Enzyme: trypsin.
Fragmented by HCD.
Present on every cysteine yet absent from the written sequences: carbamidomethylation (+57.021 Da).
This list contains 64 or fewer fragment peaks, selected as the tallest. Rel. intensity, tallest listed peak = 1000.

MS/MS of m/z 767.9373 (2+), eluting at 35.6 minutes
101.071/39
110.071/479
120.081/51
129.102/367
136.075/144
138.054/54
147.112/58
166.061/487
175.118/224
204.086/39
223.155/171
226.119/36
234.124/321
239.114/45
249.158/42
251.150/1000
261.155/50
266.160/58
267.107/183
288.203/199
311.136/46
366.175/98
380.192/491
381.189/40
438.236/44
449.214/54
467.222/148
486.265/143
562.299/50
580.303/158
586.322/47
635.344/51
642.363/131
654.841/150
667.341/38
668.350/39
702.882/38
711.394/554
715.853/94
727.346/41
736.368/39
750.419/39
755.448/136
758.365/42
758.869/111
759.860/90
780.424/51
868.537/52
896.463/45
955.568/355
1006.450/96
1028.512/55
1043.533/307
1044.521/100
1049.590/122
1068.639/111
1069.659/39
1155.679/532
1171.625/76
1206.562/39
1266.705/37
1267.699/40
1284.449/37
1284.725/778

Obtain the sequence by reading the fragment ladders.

The precursor sits at m/z 767.9373 with charge 2+, so the neutral mass is 1533.860 Da.

y-ion series, C-terminus onward, starting at 19.018 (water plus a proton):
y1 147.112: +128.094 = K
y2 261.155: +114.043 = N
y4 486.265: +225.110 = a gap that fits P + Q (order open)
y5 642.363: +156.098 = R
y6 755.448: +113.085 = L/I
y7 868.537: +113.089 = L/I
y8 955.568: +87.031 = S
y9 1068.639: +113.071 = L/I
y10 1155.679: +87.040 = S
y11 1284.725: +129.046 = E
What remains between the final y ion and the whole peptide (MH+)? 250.14 = a gap that fits H + L/I (order open)

Reading the b ions from the N-terminus, with a proton (1.007) as the start:
b2 251.150: +250.143 = a gap that fits H + L/I (order open)
b3 380.192: +129.042 = E
b4 467.222: +87.030 = S
b5 580.303: +113.081 = L/I
b6 667.341: +87.038 = S
b7 780.424: +113.083 = L/I

Reading, N- to C-terminus: {250.143}ESLSLLR{225.110}NK (unresolved stretches are given as masses). L stands for leucine or isoleucine, which have the same mass.

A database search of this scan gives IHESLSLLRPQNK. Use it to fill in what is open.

The gap of 250.143 is IH, calculated 250.143.
The gap of 225.110 is PQ, calculated 225.111.
Total: 1533.863 Da calculated, 1533.860 Da from the precursor.

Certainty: 0.99
Labelled peaks:
mz,ion
147.112,y1
261.155,y2
486.265,y4
642.363,y5
755.448,y6
868.537,y7
955.568,y8
1068.639,y9
1155.679,y10
1284.725,y11
711.394,y12 2+
251.150,b2
380.192,b3
467.222,b4
580.303,b5
667.341,b6
780.424,b7
129.102,y1-H2O
1266.705,y11-H2O
1267.699,y11-NH3
702.882,y12-NH3 2+
449.214,b4-H2O
562.299,b5-H2O
223.155,a2
226.119,PQ internal
239.114,HE-CO internal
267.107,HE internal
101.071,immonium Q
110.071,immonium H